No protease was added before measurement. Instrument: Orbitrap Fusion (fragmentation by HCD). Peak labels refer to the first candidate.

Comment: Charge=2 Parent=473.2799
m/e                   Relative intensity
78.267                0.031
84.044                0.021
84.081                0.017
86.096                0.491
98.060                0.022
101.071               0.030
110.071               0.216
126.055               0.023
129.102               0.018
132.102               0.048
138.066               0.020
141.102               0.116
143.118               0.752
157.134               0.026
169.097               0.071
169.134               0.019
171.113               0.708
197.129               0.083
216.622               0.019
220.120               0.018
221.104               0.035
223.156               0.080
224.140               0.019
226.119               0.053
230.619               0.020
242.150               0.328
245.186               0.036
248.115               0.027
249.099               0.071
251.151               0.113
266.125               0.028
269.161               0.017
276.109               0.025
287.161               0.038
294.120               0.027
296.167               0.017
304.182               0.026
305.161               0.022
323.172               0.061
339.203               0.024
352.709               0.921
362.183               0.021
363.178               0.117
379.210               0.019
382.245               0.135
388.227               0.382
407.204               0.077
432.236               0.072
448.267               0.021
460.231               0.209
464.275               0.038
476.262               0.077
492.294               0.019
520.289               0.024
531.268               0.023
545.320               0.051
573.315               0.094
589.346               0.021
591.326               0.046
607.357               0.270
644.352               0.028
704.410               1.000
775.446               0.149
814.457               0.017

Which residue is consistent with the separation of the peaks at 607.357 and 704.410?
The gap is 97.053, which matches proline (P), residue mass 97.053.

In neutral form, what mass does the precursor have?
(m/z − 1.00728) × 2 = 944.545 Da.

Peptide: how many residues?
It contains 9 residues.

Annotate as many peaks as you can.
132.102 is y1 +I; 245.186 is y2 +L; 382.245 is y3 +H; 607.357 is y5 +PQ; 304.182 is y5^2; 704.410 is y6 +P; 352.709 is y6^2; 775.446 is y7 +A; 388.227 is y7^2; 171.113 is b2 +GL; 242.150 is b3 +A; 339.203 is b4 +P; 814.457 is b8; 492.294 is y4-H2O; 224.140 is b3-H2O; 143.118 is a2; 464.275 is p-H2O^2; 141.102 is internal-AP-CO; 169.097 is internal-AP; 223.156 is internal-HL-CO; 226.119 is internal-PQ; 251.151 is internal-HL; 266.125 is internal-QH; 323.172 is internal-PPQ; 363.178 is internal-PQH; 379.210 is internal-QHL; 460.231 is internal-PPQH; 476.262 is internal-PQHL; 573.315 is internal-PPQHL; 84.044 is imm. Q-NH3; 86.096 is imm. L/I; 101.071 is imm. Q; 110.071 is imm. H

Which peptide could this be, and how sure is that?
  GLAPPQHLI: high

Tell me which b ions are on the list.
b2, b3, b4 and b8.